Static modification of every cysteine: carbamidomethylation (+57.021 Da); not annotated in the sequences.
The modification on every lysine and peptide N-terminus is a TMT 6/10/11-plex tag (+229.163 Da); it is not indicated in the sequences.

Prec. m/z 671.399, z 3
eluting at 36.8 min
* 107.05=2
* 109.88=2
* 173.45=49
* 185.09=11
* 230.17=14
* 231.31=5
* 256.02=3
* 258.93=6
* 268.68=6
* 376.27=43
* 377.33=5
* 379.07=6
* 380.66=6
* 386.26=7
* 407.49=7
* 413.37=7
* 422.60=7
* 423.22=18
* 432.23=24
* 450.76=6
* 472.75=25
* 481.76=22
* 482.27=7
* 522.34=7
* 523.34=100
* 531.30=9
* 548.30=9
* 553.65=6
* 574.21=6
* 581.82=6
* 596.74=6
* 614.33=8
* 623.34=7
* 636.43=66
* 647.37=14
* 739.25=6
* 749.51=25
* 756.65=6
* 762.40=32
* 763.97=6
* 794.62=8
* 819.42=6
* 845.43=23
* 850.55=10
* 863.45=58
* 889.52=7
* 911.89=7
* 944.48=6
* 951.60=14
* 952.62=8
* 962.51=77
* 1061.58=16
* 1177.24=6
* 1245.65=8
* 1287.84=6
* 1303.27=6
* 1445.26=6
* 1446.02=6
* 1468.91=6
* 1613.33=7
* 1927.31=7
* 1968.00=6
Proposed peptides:
1. NFGVDTVVTTLIFK - near certain
PTMs: only the fixed ones
Matched intensity: 54%
Backbone bonds with an ion: 10 of 13
Neutral mass: 2011.175 Da
Residues whose order the peaks leave open: N1-G3
Fragment annotation: 523.34 y2, 962.51 b7, 636.43 y3, 863.45 b6, 376.27 y1, 762.40 b5, 749.51 y4, 845.43 b6-H2O, 1061.58 b8, 647.37 b4, 230.17 cleaved tag, 951.60 y6, 548.30 b3

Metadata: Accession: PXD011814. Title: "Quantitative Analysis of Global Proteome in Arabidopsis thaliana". Sample source (organism): Arabidopsis thaliana. Sample details: material: seedling. The enzyme used for digestion was trypsin. How were the spectra acquired? On Q Exactive, using HCD.